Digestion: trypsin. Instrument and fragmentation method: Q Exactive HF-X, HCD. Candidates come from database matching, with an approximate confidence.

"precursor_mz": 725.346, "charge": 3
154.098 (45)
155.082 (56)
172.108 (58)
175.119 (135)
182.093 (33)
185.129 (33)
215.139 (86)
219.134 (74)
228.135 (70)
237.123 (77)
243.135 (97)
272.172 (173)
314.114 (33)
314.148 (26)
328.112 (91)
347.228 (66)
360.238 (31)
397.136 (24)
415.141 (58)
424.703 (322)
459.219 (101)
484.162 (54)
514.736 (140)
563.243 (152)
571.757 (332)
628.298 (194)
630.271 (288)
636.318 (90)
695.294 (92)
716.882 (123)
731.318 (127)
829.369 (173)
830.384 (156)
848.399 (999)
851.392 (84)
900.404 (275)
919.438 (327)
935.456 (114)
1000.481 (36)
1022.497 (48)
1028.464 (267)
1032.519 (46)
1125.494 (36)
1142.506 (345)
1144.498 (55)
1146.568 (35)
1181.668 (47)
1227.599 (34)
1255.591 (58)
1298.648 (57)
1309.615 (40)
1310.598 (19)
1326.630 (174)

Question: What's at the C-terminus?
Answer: The residue is valine (V).

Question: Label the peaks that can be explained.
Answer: y2 +TV at 219.134, y3 +K at 347.228, y6 +DSS at 636.318, y8 +PD at 848.399, y8(2+) at 424.703, y9 +A at 919.438, y10 +L at 1032.519, y11 +N at 1146.568, b2 +LE at 243.135, b7 at 829.369, b8 +A at 900.404, b9 +Q at 1028.464, b9(2+) at 514.736, b10 +N at 1142.506, b10(2+) at 571.757, b11 +L at 1255.591, b11(2+) at 628.298, b12 +A at 1326.630, y8-H2O at 830.384, b10-NH3(2+) at 563.243, a2 at 215.139, a11 at 1227.599, internal LA at 185.129, internal NL at 228.135, internal AQN at 314.148, internal PDD at 328.112, internal PDDSSK at 630.271

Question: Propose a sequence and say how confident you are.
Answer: LEEREGDAQNLAPDDSSKTV [99%]